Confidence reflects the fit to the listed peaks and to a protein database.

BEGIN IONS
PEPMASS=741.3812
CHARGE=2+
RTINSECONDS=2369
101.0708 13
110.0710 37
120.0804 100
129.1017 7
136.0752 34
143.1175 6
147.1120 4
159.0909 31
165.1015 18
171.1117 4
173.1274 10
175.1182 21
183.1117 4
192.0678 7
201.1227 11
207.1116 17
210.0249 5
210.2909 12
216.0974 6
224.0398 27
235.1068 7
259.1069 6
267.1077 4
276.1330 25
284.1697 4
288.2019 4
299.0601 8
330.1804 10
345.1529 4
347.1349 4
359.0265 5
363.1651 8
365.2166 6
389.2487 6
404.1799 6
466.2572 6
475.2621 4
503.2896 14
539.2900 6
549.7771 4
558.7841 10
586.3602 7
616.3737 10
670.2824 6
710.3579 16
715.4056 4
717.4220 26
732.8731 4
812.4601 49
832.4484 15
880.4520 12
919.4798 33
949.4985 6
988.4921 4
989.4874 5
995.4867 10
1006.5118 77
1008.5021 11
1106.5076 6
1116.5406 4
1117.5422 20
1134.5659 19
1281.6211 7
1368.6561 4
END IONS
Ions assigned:
175.1182	y1 +R
288.2019	y2 +L
389.2487	y3 +T
503.2896	y4 +N
616.3737	y5 +L
717.4220	y6 +T
832.4484	y7 +D
919.4798	y8 +S
1006.5118	y9 +S
1134.5659	y10 +Q
201.1227	b2 +LS
988.4921	y9-H2O
989.4874	y9-NH3
1117.5422	y10-NH3
558.7841	y10-H2O(2+)
183.1117	b2-H2O
330.1804	b3-H2O
173.1274	a2
732.8731	p-NH3(2+)
207.1116	internal-SF-CO
216.0974	internal-QS
235.1068	internal-SF
276.1330	internal-FQ
345.1529	internal-SFQ-H2O
363.1651	internal-SFQ
101.0708	immonium Q
120.0804	immonium F
Shortlist:
1) LSFQSSDTLNTLR (almost certain, 99%)
Mods: none
Precursor error: -2.9 ppm
Intensity explained: 55%
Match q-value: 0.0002
Neutral mass: 1480.748 Da
Order taken from the database: L1-S2

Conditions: Cleaved with trypsin. These spectra were measured on Q Exactive HF.